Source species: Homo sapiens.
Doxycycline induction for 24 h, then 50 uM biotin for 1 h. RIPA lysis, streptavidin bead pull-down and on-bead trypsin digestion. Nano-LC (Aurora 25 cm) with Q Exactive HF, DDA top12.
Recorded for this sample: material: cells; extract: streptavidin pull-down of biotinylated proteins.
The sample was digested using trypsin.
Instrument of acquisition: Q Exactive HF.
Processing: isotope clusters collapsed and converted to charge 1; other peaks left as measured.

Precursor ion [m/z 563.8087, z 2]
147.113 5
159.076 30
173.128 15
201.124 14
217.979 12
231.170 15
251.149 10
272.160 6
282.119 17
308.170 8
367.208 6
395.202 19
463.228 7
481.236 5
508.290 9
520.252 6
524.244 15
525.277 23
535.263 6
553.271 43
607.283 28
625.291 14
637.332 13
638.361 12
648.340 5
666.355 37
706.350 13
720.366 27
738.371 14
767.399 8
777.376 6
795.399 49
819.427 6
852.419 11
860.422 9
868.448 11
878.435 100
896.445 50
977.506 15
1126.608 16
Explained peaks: 878.435 b9-H2O+, 896.445 b9+, 795.399 b8+, 553.271 b6+, 666.355 b7+, 159.076 b2+, 525.277 a6+, 395.202 int(LSGH), 282.119 int(SGH), 1126.608 parent+, 173.128 int(LS-CO), 977.506 b10-H2O+, 231.170 y2+, 201.124 int(LS), 638.361 a7+, 868.448 a9+, 251.149 int(HL), 767.399 a8+, 308.170 int(GHL), 535.263 b6-H2O+, 272.160 b3+, 648.340 b7-H2O+, 481.236 int(HLET)
Plausible peptides:
#1 SALSGHLETVI: 99%
PTMs: none | Calculated monoisotopic mass: 1125.6030 Da | Error: -0.1 ppm | Explained intensity: 72% | Bond coverage: 6 of 10 | Observed mass: 1125.603 Da | Order not fixed by the main ion series: S1-A2, S4-H6, V10-I11